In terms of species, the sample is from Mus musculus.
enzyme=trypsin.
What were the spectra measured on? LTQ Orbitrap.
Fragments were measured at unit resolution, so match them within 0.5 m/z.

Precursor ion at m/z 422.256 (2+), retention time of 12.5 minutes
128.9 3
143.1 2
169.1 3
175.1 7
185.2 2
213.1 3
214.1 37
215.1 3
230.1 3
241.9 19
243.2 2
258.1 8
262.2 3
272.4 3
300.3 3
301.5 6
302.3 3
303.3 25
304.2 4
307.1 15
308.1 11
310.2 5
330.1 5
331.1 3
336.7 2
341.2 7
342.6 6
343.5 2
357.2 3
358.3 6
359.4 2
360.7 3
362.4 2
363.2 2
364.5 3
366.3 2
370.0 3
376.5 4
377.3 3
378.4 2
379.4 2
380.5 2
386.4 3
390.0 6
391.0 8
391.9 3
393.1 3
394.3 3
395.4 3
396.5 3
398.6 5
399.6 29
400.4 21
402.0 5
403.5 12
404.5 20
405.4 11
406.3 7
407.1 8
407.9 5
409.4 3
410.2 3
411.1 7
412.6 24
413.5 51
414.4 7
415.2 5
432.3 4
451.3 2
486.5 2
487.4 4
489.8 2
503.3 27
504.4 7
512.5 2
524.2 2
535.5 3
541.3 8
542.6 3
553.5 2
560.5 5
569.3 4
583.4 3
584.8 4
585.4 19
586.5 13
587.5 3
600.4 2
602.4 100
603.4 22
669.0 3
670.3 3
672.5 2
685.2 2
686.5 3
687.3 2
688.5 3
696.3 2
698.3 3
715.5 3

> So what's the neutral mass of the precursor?
842.497 Da = 2 × (m/z − 1.00728).

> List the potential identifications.
1. KLVAEAGR, probability 0.99

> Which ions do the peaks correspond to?
  175.1 y1+
  303.3 y3+
  432.3 y4+
  503.3 y5+
  602.4 y6+
  715.5 y7+
  341.2 b3+
  541.3 b5+
  585.4 y6-NH3+
  394.3 b4-H2O+
  214.1 a2+ or y2-H2O+
  413.5 precursor-H2O++
  504.4 y5+ isotope
  603.4 y6+ isotope

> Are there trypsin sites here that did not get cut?
Yes; the enzyme missed 1, after K1.